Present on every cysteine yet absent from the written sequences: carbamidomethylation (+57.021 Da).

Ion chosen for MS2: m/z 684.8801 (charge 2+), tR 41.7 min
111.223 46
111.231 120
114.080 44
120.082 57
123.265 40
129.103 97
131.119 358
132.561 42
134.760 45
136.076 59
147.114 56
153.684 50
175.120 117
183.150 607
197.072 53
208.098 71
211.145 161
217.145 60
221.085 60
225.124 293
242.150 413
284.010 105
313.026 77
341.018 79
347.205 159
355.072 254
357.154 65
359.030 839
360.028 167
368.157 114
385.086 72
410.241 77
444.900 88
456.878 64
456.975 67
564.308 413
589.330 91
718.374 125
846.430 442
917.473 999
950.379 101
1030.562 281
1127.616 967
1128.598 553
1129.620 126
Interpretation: LQPLAQELEATR (0.99)
Modifications: none
Molecular formula: C59H101N17O20
Monoisotopic mass: 1367.7409 Da
Error: +3.5 ppm
Explained intensity: 56%
Bond coverage: 8 of 11
Source protein: FYVE and coiled-coil domain-containing protein 1 (FYCO1, Q9BQS8)
Species: Homo sapiens
Neutral mass: 1367.746 Da
Order not shown by the fragments: L1-Q2, L8-E9, A10-T11
Ions assigned:
175.120,y1+
183.150,int(PL-CO)
211.145,int(PL)
225.124,b2-NH3+
242.150,b2+
347.205,y3+
410.241,int(QPLA)
564.308,y10++
589.330,y5+
718.374,y6+
846.430,y7+
917.473,y8+
1030.562,y9+
1127.616,y10+

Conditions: Sampled organism(s): Homo sapiens. Fragmentation = HCD.